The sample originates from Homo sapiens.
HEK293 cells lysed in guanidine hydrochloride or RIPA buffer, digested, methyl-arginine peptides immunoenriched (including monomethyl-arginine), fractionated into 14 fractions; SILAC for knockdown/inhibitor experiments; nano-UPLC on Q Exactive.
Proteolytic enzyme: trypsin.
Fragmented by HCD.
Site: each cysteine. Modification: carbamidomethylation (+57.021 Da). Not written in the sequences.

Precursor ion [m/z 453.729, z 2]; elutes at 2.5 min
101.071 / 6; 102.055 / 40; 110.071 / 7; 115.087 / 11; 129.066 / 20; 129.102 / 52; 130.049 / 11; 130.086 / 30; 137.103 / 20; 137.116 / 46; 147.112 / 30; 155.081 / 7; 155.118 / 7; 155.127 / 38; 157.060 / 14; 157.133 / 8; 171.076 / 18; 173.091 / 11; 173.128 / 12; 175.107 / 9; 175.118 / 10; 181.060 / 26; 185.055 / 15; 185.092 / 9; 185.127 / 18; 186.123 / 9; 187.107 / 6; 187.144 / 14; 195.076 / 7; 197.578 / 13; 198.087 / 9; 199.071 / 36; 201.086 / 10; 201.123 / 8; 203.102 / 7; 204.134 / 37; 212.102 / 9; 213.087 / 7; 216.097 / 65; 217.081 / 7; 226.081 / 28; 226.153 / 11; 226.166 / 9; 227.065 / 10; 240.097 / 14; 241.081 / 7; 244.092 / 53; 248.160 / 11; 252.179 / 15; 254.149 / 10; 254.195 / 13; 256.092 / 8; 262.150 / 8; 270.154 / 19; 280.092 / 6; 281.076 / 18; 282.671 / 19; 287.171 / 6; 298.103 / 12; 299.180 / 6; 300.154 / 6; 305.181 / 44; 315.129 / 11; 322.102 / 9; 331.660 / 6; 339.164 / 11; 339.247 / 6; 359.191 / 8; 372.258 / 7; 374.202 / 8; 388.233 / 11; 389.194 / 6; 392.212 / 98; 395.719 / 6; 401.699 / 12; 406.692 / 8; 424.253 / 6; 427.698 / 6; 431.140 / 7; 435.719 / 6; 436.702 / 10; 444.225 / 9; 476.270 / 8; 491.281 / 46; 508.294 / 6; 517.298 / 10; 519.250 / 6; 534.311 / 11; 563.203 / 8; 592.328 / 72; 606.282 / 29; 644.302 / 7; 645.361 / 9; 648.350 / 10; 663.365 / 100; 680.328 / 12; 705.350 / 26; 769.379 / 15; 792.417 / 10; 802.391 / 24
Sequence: NEATVSTGK [99%]
Mods: none; Calculated monoisotopic mass: 905.4454 Da; Intensity explained: 45%; Species: Homo sapiens; Observed mass: 905.443 Da
Fragment assignments:
102.055	imm E
129.102	y1-H2O
130.086	y1-NH3
147.112	y1
186.123	y2-H2O
187.107	y2-NH3
204.134	y2
216.097	a2
226.081	b2-H2O
227.065	b2-NH3
244.092	b2
287.171	y3-H2O
298.103	b3-NH3
305.181	y3
315.129	b3
359.191	internal ATVS
374.202	y4-H2O
392.212	y4
491.281	y5
592.328	y6
645.361	y7-H2O
663.365	y7